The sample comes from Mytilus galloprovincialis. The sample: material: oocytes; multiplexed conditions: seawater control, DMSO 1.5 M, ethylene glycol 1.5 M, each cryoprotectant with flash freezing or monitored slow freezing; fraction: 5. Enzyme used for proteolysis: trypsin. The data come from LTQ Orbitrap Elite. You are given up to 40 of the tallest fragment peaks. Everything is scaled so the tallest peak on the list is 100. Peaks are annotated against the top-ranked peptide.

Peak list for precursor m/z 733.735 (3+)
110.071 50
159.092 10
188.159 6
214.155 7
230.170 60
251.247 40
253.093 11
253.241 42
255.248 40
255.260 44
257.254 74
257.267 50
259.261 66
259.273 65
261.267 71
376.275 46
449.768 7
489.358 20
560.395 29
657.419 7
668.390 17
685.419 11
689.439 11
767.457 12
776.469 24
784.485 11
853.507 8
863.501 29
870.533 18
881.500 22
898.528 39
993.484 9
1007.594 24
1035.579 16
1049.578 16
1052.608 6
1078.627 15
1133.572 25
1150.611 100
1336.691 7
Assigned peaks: 110.071 -> H immonium, 159.092 -> W immonium, 230.170 -> cleaved tag, 253.093 -> int. HD, 376.275 -> y1, 449.768 -> b6++, 489.358 -> y2, 560.395 -> y3, 657.419 -> a4, 668.390 -> b4-NH3, 685.419 -> b4, 689.439 -> y4, 767.457 -> b5-NH3, 776.469 -> y5, 784.485 -> b5, 863.501 -> y6, 870.533 -> a6, 881.500 -> b6-NH3, 898.528 -> b6, 1007.594 -> a7, 1035.579 -> b7, 1049.578 -> y7, 1150.611 -> b8, 1336.691 -> b9
Potential peptides:
- [TMT6plex]-IRGEVNHDWSSEAIK[TMT6plex]: very strong
Modified residues: a TMT 6/10/11-plex tag on the N-terminus and a TMT 6/10/11-plex tag on K15
Calculated monoisotopic mass: 2198.1850 Da
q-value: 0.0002
Observed mass: 2198.183 Da
Order taken from the database: I1-E4